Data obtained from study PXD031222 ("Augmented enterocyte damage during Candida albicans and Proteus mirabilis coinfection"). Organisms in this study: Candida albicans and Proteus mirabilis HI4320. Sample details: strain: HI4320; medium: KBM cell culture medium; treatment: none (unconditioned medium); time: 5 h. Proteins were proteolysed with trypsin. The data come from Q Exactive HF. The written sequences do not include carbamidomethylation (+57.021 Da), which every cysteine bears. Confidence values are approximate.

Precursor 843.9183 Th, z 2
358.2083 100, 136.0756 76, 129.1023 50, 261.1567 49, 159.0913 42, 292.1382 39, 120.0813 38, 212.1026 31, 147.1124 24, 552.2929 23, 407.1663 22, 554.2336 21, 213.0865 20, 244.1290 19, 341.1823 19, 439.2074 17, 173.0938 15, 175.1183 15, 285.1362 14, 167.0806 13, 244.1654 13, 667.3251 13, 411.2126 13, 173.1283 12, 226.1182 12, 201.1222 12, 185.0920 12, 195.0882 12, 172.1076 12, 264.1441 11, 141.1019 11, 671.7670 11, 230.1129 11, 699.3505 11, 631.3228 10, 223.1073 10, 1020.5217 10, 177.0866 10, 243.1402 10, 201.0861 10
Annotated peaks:
147.11 y1 +K
261.16 y2 +N
358.21 y3 +P
631.32 y5 +SW
1020.52 y8 +FIE
213.09 b2 +DP
407.17 b4 +GH
554.23 b5 +F
667.33 b6 +I
129.10 y1-H2O
244.13 y2-NH3
341.18 y3-NH3
185.09 a2
195.09 int GH
212.10 int PN
285.14 int HF
292.14 int PGH
439.21 int PGHF
552.29 int PGHFI
120.08 imm F
159.09 imm W
Match: DPGHFIFIESWPNK
P(correct): 99%
Molecular formula: C81H111N19O21 | Theoretical neutral mass: 1685.8202 Da | Error: +1.1 ppm | Share of listed intensity explained: 67% | Bonds covered: 8 of 13 | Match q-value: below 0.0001 | Species: Proteus mirabilis | Residues the ladder does not order: D1-P2, G3-H4, F7-E9, S10-W11